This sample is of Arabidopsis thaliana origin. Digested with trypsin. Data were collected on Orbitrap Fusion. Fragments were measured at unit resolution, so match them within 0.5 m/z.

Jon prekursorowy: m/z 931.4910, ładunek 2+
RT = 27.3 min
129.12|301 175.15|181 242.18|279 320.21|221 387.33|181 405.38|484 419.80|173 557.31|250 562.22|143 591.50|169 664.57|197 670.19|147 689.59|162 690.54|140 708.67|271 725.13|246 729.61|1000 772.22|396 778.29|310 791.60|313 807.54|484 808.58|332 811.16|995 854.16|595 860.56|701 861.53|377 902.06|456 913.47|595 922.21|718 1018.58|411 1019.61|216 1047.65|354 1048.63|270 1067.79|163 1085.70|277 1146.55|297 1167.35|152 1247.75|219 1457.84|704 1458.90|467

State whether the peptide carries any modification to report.
No, none.

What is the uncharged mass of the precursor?
Using (m/z − 1.00728) × 2, the mass is 1860.967 Da.

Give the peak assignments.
{"175.15": "y1+", "860.56": "y8+", "1018.58": "y10+", "1146.55": "y11+", "1247.75": "y12+", "1457.84": "y14+", "729.61": "y14++", "811.16": "y15++", "242.18": "b2+", "405.38": "b3+", "708.67": "b13++", "557.31": "y5-H2O+", "387.33": "b3-H2O+", "922.21": "precursor-H2O++", "861.53": "y8+ isotope", "1019.61": "y10+ isotope", "1458.90": "y14+ isotope"}

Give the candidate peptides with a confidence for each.
LKYPLTQSAPSTQNSAR
ID confidence: 0.99

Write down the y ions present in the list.
y1, y8, y10, y11, y12, y14 and y15.

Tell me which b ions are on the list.
b2, b3 and b13.